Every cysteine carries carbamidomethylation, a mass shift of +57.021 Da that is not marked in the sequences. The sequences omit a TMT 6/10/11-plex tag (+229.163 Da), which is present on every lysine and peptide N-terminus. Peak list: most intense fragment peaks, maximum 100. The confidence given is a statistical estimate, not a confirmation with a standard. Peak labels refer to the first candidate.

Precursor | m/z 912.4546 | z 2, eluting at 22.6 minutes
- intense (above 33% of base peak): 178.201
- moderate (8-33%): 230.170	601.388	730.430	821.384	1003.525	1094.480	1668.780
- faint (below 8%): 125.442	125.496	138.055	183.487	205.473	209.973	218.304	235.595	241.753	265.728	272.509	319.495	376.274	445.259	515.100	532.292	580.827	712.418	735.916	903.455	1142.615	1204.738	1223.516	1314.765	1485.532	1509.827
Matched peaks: 230.170 -> tag ion; 376.274 -> y1; 445.259 -> b2; 532.292 -> b3; 601.388 -> y4; 712.418 -> y5-H2O; 730.430 -> y5; 821.384 -> b6; 903.455 -> prec-H2O(2+); 1003.525 -> y8; 1094.480 -> b9; 1223.516 -> b10
Best candidate: QSSSSDGTDEPAGK (confidence 90%)
Mods: only the fixed ones
Molecular formula: C68[13C]8H124N18[15N]2O31
Monoisotopic mass: 1822.8950 Da
Precursor mass error: -0.2 ppm
Explained intensity: 39%
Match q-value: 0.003
Order not fixed by the main ion series: Q1-S2, S4-D6, G7-D9, P11-G13

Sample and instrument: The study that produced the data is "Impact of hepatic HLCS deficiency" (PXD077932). Source organism: Mus musculus. Sample details: run type: fraction series; material: liver; genotype: Hlcs floxed; time: 24 h fasted; tmt mix: eGFP-injected control and iCre-injected Hlcs liver knockout; fraction: 8. The digest was prepared with trypsin. Tandem mass spectra were obtained on Orbitrap Fusion Lumos by means of HCD fragmentation.